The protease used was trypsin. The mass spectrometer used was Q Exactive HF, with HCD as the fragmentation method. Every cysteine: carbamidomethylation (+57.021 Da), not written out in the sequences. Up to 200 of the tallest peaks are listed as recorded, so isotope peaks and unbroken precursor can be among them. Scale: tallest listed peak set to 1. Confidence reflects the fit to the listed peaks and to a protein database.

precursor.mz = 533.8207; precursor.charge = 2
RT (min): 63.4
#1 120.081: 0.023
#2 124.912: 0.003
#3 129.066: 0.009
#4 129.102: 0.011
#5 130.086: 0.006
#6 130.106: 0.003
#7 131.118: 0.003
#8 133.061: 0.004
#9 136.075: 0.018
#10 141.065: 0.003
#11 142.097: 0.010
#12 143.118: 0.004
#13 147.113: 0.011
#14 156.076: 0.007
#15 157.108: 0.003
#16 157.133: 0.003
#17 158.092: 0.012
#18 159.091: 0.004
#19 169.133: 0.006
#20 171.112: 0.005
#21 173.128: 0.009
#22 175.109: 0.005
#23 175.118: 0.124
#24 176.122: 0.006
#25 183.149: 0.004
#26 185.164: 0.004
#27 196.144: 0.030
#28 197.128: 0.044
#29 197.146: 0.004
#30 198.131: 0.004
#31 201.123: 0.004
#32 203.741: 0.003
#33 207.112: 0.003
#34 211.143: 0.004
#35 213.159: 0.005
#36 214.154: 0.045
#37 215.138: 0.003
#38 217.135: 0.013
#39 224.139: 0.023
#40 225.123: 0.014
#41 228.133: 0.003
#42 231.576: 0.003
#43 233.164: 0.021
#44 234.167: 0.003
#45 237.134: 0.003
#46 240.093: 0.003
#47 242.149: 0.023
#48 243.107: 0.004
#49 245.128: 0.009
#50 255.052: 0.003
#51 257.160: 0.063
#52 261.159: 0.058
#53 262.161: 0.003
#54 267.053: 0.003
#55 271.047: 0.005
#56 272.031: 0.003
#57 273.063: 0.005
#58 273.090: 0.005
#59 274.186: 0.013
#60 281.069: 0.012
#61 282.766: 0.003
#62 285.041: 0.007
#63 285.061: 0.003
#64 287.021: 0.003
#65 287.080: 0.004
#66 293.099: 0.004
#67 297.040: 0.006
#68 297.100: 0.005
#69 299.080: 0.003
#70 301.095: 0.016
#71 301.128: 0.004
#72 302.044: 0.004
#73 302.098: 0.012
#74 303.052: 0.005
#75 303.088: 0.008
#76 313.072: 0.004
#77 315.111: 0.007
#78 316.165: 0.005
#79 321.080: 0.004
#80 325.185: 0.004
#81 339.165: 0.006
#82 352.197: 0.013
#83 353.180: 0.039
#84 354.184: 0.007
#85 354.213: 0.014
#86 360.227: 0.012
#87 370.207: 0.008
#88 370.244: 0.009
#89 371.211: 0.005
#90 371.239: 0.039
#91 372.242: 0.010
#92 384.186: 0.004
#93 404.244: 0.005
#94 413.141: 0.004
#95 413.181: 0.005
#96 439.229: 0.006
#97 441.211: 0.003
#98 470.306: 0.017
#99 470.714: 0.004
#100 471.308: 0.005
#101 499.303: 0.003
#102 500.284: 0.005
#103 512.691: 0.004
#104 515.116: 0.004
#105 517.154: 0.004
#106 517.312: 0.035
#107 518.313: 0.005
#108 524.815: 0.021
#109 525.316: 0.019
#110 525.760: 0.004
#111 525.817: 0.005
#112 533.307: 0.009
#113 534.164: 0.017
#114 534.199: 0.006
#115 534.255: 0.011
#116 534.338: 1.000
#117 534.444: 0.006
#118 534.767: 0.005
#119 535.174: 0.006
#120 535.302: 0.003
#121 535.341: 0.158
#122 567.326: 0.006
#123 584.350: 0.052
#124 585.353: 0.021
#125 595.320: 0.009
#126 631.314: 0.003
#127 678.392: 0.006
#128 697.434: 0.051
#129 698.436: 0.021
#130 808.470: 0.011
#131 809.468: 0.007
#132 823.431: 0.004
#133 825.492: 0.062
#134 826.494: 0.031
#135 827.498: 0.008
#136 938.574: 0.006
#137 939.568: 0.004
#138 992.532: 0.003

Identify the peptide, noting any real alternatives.
QLQINVPVR [secure]

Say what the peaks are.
[(157.108, "y1-H2O+"), (158.092, "y1-NH3+"), (169.133, "int(VP-CO)"), (175.118, "y1+"), (176.122, "y1+ iso1"), (197.128, "int(VP)"), (198.131, "int(VP) iso1"), (214.154, "a2+"), (224.139, "b2-H2O+"), (225.123, "b2-NH3+"), (228.133, "int(IN)"), (242.149, "b2+"), (257.160, "y2-NH3+"), (274.186, "y2+"), (352.197, "b3-H2O+"), (353.180, "b3-NH3+"), (354.184, "b3-NH3+ iso1"), (354.213, "y3-NH3+"), (370.207, "b3+"), (371.239, "y3+"), (372.242, "y3+ iso1"), (470.306, "y4+"), (471.308, "y4+ iso1"), (524.815, "prec-H2O++"), (525.316, "prec-H2O++ iso1"), (525.817, "prec-H2O++ iso2"), (567.326, "y5-NH3+"), (584.350, "y5+"), (585.353, "y5+ iso1"), (678.392, "b6-H2O+"), (697.434, "y6+"), (698.436, "y6+ iso1"), (808.470, "y7-NH3+"), (809.468, "y7-NH3+ iso1"), (825.492, "y7+"), (826.494, "y7+ iso1"), (827.498, "y7+ iso2"), (938.574, "y8+")]

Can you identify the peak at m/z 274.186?
m/z 274.186 is labelled y2+, which refers to the last 2 residues (VR), charge 1+.

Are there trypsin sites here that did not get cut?
It has none.

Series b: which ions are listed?
b2 and b3.